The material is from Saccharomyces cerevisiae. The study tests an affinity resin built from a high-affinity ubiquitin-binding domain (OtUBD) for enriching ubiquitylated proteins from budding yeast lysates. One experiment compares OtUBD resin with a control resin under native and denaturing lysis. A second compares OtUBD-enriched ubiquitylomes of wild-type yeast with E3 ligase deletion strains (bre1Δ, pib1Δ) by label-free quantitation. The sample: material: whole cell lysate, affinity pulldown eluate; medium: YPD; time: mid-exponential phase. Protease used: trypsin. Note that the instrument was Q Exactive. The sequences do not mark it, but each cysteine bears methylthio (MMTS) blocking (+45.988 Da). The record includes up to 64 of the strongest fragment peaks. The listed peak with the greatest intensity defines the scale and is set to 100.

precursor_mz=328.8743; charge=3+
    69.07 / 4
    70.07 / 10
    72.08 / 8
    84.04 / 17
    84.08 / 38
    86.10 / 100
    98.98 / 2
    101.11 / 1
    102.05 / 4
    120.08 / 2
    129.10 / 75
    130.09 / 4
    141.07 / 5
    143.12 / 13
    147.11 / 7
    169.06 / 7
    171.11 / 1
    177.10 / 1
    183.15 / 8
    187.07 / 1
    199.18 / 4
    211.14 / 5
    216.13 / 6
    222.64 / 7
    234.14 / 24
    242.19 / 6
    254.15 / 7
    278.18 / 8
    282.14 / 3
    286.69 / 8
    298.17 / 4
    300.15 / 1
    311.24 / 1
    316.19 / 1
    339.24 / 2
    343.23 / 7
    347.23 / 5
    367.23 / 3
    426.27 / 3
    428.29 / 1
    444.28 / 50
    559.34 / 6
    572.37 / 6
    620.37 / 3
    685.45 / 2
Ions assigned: 86.10 imm(L/I), 129.10 y1-H2O, 444.28 y4, 84.08 imm(K-NH3), 234.14 y2, 84.04 imm(E-H2O), 143.12 GI-CO internal, 70.07 imm(P), 278.18 y5-NH3²⁺, 286.69 y5²⁺, 183.15 PI-CO internal, 147.11 y1, 222.64 y4²⁺, 169.06 b2-H2O, 343.23 y6²⁺, 572.37 y5, 242.19 IK internal, 216.13 y2-H2O, 347.23 y3, 211.14 PI internal, 130.09 y1-NH3, 102.05 a1, 298.17 PIS internal, 367.23 b7-H2O²⁺, 426.27 y4-H2O, 620.37 b6-H2O, 282.14 b3-H2O, 685.45 y6, 339.24 IKP internal, 171.11 GI internal, 101.11 imm(K), 428.29 y8²⁺, 300.15 b3, 187.07 b2
Best candidate: EGIIKPISK
Assignment confidence: 0.99
Precursor mass error: -0.5 ppm | Cleavages seen: 8 of 8 | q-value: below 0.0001